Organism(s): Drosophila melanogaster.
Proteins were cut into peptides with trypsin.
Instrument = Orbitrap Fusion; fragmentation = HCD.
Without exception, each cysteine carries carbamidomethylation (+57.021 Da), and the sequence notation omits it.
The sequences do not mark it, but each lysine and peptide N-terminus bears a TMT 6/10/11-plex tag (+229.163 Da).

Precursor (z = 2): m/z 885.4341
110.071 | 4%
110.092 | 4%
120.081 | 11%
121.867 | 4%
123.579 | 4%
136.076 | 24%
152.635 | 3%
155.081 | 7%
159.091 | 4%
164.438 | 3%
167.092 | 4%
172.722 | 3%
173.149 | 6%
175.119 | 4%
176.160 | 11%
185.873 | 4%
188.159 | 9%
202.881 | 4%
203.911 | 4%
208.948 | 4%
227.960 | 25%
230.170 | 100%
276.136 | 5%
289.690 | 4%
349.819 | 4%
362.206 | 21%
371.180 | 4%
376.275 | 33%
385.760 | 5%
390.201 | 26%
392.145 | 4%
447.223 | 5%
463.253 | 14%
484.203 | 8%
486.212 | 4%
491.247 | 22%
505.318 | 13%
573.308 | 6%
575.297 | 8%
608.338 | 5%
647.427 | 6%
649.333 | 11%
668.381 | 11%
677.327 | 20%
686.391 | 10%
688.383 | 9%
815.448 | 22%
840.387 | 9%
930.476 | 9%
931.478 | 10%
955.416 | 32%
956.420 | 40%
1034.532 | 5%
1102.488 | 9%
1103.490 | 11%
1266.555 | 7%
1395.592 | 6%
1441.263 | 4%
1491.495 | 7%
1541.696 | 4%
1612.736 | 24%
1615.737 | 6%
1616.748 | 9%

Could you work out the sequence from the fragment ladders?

At charge 2+, a precursor m/z of 885.4341 gives a neutral mass of 1768.854 Da.

The y series is read from the C-terminus and starts from water plus a proton (19.018):
y1 376.275: +357.257 = K(+229.16)
y2 505.318: +129.043 = E
y3 668.381: +163.063 = Y
y4 815.448: +147.067 = F
y5 930.476: +115.028 = D
From: last y ion; to: whole peptide (MH+); difference: 839.38 = a gap, not read here

b ions: N-terminus first, starting mass one proton (1.007):
b1 390.201: +389.194 = C(+57.02) with the terminal +229.16
b2 491.247: +101.046 = T
b3 677.327: +186.080 = W
b4 840.387: +163.060 = Y
b5 955.416: +115.029 = D
b6 1102.488: +147.072 = F
End of the b ladder to MH+ - H2O: 649.36 = a gap, not read here

The spectrum matches CTWYDFYEK, whose calculated mass is 1768.854 Da.

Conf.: secure
Annotated peaks: 376.275 -> y1 | 505.318 -> y2 | 668.381 -> y3 | 815.448 -> y4 | 930.476 -> y5 | 390.201 -> b1 | 491.247 -> b2 | 677.327 -> b3 | 840.387 -> b4 | 955.416 -> b5 | 1102.488 -> b6 | 362.206 -> a1 | 463.253 -> a2 | 649.333 -> a3 | 120.081 -> immonium F | 136.076 -> immonium Y | 159.091 -> immonium W | 230.170 -> intact tag | 931.478 -> y5 M+1 | 1103.490 -> b6 M+1